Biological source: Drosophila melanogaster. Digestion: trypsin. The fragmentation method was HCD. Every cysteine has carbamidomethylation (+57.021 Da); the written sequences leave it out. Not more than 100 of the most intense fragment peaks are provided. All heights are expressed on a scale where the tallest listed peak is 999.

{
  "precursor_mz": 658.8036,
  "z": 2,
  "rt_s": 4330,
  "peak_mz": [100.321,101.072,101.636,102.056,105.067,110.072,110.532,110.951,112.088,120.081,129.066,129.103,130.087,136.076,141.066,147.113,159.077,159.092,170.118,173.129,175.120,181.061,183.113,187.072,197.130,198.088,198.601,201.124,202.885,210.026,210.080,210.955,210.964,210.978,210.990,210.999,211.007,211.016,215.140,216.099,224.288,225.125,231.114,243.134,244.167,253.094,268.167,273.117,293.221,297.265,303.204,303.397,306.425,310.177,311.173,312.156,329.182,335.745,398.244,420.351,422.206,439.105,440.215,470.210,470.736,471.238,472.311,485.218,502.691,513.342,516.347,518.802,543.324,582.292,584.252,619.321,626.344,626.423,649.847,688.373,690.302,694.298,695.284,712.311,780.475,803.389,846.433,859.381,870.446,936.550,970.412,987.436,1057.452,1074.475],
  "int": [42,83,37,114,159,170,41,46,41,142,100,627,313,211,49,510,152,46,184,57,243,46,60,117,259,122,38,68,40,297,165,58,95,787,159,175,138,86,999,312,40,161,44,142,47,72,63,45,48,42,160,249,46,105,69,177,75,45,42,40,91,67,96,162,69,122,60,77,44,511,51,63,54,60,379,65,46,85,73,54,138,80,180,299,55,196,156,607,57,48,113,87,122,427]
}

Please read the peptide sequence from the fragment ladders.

Precursor: m/z 658.8036; charge: 2+; neutral mass: 1315.593 Da.

Reading from the C-terminal end, the y series starts at water plus a proton (19.018):
y1 147.113: +128.095 = K
y2 310.177: +163.064 = Y
y3 470.210: +160.033 = C(+57.02)
y4 584.252: +114.042 = N
y5 712.311: +128.059 = Q
y6 859.381: +147.070 = F
y7 987.436: +128.055 = Q
y8 1074.475: +87.039 = S
How far from the last y ion to MH+? 242.12 = a gap that could be E + L/I, or K + N

From these steps alone: [242.12]SQFQNCYK.

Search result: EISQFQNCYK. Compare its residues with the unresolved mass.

- EI: calculated 242.127, observed 242.12
Total: 1315.587 Da calculated, 1315.593 Da from the precursor.

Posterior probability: 0.99
Peak labels:
101.072	immonium Q
102.056	a1
120.081	immonium F
129.103	y1-H2O
130.087	y1-NH3
136.076	immonium Y
147.113	y1
215.140	a2
225.125	b2-H2O
243.134	b2
310.177	y2
311.173	int(ISQ-H2O)
312.156	b3-H2O
329.182	int(ISQ)
440.215	b4-H2O
470.210	y3
584.252	y4
695.284	y5-NH3
712.311	y5
859.381	y6
970.412	y7-NH3
987.436	y7
1057.452	y8-NH3
1074.475	y8